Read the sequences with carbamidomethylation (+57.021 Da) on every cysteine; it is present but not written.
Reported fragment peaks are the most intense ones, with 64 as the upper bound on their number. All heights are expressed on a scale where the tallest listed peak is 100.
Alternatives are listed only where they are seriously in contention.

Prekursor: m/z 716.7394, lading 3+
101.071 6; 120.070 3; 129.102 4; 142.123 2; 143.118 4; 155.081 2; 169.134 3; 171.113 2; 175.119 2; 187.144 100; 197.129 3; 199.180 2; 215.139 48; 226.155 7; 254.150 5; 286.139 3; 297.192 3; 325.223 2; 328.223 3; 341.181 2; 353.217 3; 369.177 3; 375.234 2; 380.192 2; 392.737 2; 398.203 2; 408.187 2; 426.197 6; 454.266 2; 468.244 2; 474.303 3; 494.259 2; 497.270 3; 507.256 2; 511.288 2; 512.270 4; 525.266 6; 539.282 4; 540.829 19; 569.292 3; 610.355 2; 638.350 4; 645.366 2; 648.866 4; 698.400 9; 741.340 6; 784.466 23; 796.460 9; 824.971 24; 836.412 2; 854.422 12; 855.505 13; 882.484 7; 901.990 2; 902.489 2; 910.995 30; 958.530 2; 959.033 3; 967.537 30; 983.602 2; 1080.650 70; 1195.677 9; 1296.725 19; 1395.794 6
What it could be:
1) TLLGDGPVVTDPKAPNVVVTR	high, 99%
Mods: none
Elemental formula: C95H162N26O30
Calculated monoisotopic mass: 2147.1950 Da
Precursor mass error: +0.6 ppm
Source protein: Rho GDP-dissociation inhibitor 2 (ARHGDIB, P52566)
Location: 51-71
Taxon: Homo sapiens
Neutral mass: 2147.196 Da
Annotated peaks: [(143.118, "internal LG-CO"), (155.081, "internal GP"), (171.113, "internal LG"), (175.119, "y1"), (187.144, "a2"), (197.129, "b2-H2O"), (215.139, "b2"), (226.155, "internal PK"), (254.150, "internal GPV"), (286.139, "internal LGD"), (297.192, "internal PKA"), (328.223, "b3"), (341.181, "internal DPK"), (353.217, "internal GPVV"), (369.177, "internal DGPV"), (375.234, "y3"), (392.737, "y7^2"), (474.303, "y4"), (512.270, "internal PVVTD"), (539.282, "b6-H2O"), (540.829, "y10^2"), (610.355, "internal PNVVVT"), (638.350, "b13-H2O^2"), (648.866, "y12^2"), (698.400, "y13^2"), (784.466, "y7"), (796.460, "y15^2"), (824.971, "y16^2"), (855.505, "y8"), (882.484, "y17^2"), (901.990, "y18-H2O^2"), (902.489, "y18-NH3^2"), (910.995, "y18^2"), (958.530, "y19-H2O^2"), (959.033, "y19-NH3^2"), (967.537, "y19^2"), (983.602, "y9"), (1080.650, "y10"), (1195.677, "y11"), (1296.725, "y12"), (1395.794, "y13")]

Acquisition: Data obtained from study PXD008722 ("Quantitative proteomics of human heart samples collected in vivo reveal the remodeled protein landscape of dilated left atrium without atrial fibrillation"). Source organism: Homo sapiens. Conditions of this sample: material: right atrium biopsy; clinical group: mitral valve regurgitation; fraction: 8. The peptides come from proteins digested with trypsin. Spectra were acquired by HCD fragmentation; the instrument was Q Exactive.